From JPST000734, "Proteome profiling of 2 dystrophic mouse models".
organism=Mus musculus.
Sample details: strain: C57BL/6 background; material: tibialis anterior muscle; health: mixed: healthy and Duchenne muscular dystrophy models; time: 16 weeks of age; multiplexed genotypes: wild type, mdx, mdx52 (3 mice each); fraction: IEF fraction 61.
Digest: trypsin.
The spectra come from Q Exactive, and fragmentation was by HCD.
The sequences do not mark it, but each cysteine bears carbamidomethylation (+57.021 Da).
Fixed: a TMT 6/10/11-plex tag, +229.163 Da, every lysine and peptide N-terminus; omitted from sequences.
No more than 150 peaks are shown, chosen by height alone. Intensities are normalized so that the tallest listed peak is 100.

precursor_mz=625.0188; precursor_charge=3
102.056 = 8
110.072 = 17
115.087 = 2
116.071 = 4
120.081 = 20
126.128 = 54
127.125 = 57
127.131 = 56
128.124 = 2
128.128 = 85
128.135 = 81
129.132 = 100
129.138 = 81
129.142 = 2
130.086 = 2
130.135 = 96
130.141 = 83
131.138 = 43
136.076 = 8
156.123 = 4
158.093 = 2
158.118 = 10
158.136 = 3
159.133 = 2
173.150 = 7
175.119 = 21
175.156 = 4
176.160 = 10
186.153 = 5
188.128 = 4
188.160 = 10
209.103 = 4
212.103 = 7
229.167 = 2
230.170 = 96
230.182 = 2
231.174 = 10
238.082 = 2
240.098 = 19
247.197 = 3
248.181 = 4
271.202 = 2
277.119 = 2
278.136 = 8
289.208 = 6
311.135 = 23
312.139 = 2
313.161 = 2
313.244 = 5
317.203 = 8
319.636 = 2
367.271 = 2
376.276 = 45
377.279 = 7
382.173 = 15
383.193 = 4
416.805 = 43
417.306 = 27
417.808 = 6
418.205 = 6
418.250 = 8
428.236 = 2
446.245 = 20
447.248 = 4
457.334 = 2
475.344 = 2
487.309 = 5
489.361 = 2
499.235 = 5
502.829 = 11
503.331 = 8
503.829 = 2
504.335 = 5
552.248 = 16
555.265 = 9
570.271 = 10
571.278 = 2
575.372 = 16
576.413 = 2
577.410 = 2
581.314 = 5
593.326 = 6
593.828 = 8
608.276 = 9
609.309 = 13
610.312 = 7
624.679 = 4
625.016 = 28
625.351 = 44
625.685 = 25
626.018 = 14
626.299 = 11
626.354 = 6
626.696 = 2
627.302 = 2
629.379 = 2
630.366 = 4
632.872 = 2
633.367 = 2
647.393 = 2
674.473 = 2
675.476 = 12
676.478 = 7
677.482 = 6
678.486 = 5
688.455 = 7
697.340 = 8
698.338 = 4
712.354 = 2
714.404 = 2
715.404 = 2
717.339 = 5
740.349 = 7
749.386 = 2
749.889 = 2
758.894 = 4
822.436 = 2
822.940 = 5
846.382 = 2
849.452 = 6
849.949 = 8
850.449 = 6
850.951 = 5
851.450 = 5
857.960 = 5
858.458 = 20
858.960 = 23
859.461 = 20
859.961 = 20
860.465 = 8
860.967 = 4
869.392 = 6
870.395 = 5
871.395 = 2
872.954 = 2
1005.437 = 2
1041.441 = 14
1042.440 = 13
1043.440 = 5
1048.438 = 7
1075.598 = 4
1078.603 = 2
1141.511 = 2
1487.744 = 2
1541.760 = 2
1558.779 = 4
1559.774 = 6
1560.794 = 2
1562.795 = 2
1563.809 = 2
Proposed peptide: SEYMEGDVKK - 0.99
Modifications: only the fixed ones
Precursor error: +4.0 ppm
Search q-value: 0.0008
Protein: Aminopeptidase N (Anpep, P97449)
Location: 196-205
Measured neutral mass: 1872.035 Da
Order not fixed by the main ion series: G6-D7
Fragment assignments: 102.06 -> Imm-E, 126.13 -> tag reporter, 127.13 -> tag reporter, 127.13 -> tag reporter, 128.12 -> tag reporter, 128.13 -> tag reporter, 128.14 -> tag reporter, 129.13 -> tag reporter, 129.14 -> tag reporter, 129.14 -> tag reporter, 130.14 -> tag reporter, 130.14 -> tag reporter, 131.14 -> tag reporter, 136.08 -> Imm-Y, 230.17 -> intact tag, 231.17 -> intact tag isotope, 289.21 -> a1+, 317.20 -> b1+, 367.27 -> y2++, 376.28 -> y1+, 377.28 -> y1+ isotope, 416.81 -> y3++, 417.31 -> y3++ isotope, 417.81 -> y3++ 2nd isotope, 418.25 -> a2+, 428.24 -> b2-H2O+, 446.25 -> b2+, 447.25 -> b2+ isotope, 502.83 -> y5++, 503.33 -> y5++ isotope, 503.83 -> y5++ 2nd isotope, 581.31 -> a3+, 609.31 -> b3+, 610.31 -> b3+ isotope, 625.02 -> parent+++, 625.35 -> parent+++ isotope, 625.69 -> parent+++ 2nd isotope, 626.02 -> parent+++ 3rd isotope, 629.38 -> int GDVK, 632.87 -> y7++, 712.35 -> a4+, 714.40 -> y8++, 740.35 -> b4+, 749.39 -> b9++, 749.89 -> b9++ isotope, 869.39 -> b5+, 870.40 -> b5+ isotope, 871.40 -> b5+ 2nd isotope, 1041.44 -> b7+, 1042.44 -> b7+ isotope, 1043.44 -> b7+ 2nd isotope